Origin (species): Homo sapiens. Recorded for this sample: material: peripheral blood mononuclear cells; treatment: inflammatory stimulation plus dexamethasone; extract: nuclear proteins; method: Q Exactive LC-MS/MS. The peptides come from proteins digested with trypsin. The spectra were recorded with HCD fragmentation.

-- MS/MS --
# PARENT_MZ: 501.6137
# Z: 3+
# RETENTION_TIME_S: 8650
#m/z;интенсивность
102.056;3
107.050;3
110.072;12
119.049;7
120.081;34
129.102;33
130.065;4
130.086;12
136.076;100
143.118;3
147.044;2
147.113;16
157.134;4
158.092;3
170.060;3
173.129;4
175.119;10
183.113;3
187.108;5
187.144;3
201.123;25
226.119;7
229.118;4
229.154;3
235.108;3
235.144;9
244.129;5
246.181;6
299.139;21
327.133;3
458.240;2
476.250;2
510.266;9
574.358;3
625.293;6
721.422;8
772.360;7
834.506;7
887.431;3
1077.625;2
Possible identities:
#1 YYVDKLFNTIVK - 99%
Calculated mass: 1501.8181 Da | Precursor error: +0.8 ppm | Share of listed intensity explained: 64% | Bond coverage: 7 of 11 | Measured neutral mass: 1501.819 Da | Order not shown by the fragments: D4-K5, N8-I10
Fragment matches:
- 120.081: Imm-F
- 129.102: y1-H2O+
- 130.086: y1-NH3+
- 136.076: Imm-Y
- 147.113: y1+
- 229.154: y2-NH3+
- 244.129: int. DK
- 246.181: y2+
- 299.139: a2+
- 327.133: b2+
- 476.250: int. LFNT
- 574.358: y5+
- 721.422: y6+
- 834.506: y7+
- 1077.625: y9+